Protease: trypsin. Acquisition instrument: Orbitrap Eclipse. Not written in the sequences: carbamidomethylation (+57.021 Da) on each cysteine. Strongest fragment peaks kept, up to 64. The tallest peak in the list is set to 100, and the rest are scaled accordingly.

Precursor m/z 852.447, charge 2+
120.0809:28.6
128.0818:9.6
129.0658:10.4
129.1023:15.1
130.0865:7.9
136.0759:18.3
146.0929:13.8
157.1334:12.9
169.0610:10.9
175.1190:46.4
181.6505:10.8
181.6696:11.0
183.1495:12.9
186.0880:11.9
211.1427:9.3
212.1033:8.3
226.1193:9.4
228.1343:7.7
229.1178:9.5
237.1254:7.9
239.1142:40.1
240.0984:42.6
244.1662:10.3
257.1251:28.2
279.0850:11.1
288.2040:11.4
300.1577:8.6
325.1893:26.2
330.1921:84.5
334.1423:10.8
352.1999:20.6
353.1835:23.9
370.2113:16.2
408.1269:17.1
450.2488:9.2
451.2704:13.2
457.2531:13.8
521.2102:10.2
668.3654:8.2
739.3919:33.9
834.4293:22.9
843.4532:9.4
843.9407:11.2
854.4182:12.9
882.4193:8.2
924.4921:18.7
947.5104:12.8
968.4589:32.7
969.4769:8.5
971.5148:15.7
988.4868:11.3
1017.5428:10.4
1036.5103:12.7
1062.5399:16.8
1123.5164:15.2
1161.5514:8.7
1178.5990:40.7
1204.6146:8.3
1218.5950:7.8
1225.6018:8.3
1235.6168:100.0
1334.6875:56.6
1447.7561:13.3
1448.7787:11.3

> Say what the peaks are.
175.1190,y1
450.2488,y4
739.3919,y7
854.4182,y8
968.4589,y9
1178.5990,y11
1235.6168,y12
1334.6875,y13
1447.7561,y14
257.1251,b2
370.2113,b3
1218.5950,y12-NH3
239.1142,b2-H2O
240.0984,b2-NH3
352.1999,b3-H2O
353.1835,b3-NH3
451.2704,b4-H2O
843.4532,prec-H2O^2
843.9407,prec-NH3^2
129.0658,AG internal
183.1495,PI-CO internal
211.1427,PI internal
228.1343,IN internal
325.1893,PIN internal
120.0809,immonium F

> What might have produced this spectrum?
  QQIVGPINDAAFAGFR (prob. 0.99)

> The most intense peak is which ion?
m/z 1235.6168 is due to y12, that is, the last 12 residues (GPINDAAFAGFR), charge 1+.

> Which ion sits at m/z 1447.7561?
The annotation at m/z 1447.7561 is y14, which stands for the last 14 residues (IVGPINDAAFAGFR), charge 1+.